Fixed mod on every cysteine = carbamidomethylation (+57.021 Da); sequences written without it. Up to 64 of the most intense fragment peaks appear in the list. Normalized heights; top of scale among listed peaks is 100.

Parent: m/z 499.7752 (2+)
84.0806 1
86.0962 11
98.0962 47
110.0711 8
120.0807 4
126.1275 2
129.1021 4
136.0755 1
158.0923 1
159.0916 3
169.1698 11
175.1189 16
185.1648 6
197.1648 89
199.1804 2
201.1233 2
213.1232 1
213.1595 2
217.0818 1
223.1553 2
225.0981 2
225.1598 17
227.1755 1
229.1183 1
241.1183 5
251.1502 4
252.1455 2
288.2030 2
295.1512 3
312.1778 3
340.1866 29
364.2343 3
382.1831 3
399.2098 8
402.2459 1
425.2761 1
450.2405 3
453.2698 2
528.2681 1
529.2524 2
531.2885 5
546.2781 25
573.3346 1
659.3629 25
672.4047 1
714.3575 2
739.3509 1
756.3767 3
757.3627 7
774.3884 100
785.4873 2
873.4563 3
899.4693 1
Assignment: [+26.0157]-VVDIFSHR
ID confidence: fair, 70%
Close rivals: none of these - speculative, 30%
Neutral mass: 997.536 Da
Peaks accounted for:
84.0806 1 unassigned
86.0962 11 imm. L/I
98.0962 47 a1+
110.0711 8 imm. H
120.0807 4 imm. F
126.1275 2 unassigned
129.1021 4 unassigned
136.0755 1 unassigned
158.0923 1 y1-NH3+
159.0916 3 unassigned
169.1698 11 unassigned
175.1189 16 y1+
185.1648 6 unassigned
197.1648 89 a2+
199.1804 2 unassigned
201.1233 2 internal-DI-CO
213.1232 1 unassigned
213.1595 2 unassigned
217.0818 1 unassigned
223.1553 2 unassigned
225.0981 2 internal-SH
225.1598 17 b2+
227.1755 1 unassigned
229.1183 1 internal-DI
241.1183 5 unassigned
251.1502 4 unassigned
252.1455 2 unassigned
288.2030 2 unassigned
295.1512 3 y2-NH3+
312.1778 3 y2+
340.1866 29 b3+
364.2343 3 unassigned
382.1831 3 y3-NH3+
399.2098 8 y3+
402.2459 1 unassigned
425.2761 1 a4+
450.2405 3 unassigned
453.2698 2 b4+
528.2681 1 y4-H2O+
529.2524 2 y4-NH3+
531.2885 5 unassigned
546.2781 25 y4+
573.3346 1 unassigned
659.3629 25 y5+
672.4047 1 unassigned
714.3575 2 unassigned
739.3509 1 unassigned
756.3767 3 y6-H2O+
757.3627 7 y6-NH3+
774.3884 100 y6+
785.4873 2 unassigned
873.4563 3 y7+
899.4693 1 unassigned

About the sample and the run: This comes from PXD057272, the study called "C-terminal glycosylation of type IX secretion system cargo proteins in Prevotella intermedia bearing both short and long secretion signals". The sample originates from Prevotella intermedia ATCC 25611 = DSM 20706. enzyme=trypsin. The data come from Orbitrap Fusion Lumos.